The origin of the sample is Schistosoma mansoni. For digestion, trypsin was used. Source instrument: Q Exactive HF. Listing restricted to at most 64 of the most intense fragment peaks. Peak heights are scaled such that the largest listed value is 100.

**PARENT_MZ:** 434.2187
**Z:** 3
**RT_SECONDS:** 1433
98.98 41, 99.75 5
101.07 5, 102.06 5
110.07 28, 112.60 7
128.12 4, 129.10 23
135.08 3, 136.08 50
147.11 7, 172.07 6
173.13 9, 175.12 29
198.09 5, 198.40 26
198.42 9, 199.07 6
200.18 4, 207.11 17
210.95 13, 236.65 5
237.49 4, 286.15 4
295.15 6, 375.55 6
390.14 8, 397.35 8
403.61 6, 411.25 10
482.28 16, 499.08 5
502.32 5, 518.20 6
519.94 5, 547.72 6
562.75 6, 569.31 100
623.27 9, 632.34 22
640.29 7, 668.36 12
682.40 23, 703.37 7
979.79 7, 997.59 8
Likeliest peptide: [Carbamidomethyl]-GGAM[Oxidation]QTISAVHR
Match confidence: 70%
Neutral mass: 1299.634 Da
Fragment ions: 175.12 [y1], 411.25 [y3], 482.28 [y4], 569.31 [y5], 682.40 [y6], 172.07 [b2], 390.14 [b4], 518.20 [b5], 295.15 [y2-NH3], 101.07 [imm(Q)], 110.07 [imm(H)]